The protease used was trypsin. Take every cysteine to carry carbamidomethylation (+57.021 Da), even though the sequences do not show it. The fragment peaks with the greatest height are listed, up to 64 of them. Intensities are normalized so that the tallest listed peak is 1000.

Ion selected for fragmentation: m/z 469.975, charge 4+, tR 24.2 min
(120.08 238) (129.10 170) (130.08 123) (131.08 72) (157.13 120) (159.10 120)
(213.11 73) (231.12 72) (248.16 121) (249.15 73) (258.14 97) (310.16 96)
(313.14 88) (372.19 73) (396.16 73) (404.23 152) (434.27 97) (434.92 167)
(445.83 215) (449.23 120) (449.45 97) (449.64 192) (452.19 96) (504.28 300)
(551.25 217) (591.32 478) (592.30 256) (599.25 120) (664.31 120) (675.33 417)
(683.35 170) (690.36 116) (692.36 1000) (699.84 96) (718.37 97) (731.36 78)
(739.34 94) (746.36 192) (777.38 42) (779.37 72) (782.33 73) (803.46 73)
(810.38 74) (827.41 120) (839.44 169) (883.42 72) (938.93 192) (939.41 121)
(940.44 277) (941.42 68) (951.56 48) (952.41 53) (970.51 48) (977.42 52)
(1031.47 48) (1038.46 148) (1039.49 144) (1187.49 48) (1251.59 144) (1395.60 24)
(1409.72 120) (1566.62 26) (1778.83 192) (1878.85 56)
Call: VGQEHFPNEFTSGDGKK, high, 90%
Mods: none
Bonds covered: 5 of 16
Neutral mass: 1875.871 Da
Order not fixed by the main ion series: V1-H5, F6-E9, G13-K17
What each peak is: imm F (120.08) | a2+ (129.10) | y5+ (504.28) | b5+ (551.25) | y6+ (591.32) | y7-NH3+ (675.33) | y7+ (692.36) | b7-H2O+ (777.38) | y8+ (839.44) | b9+ (1038.46)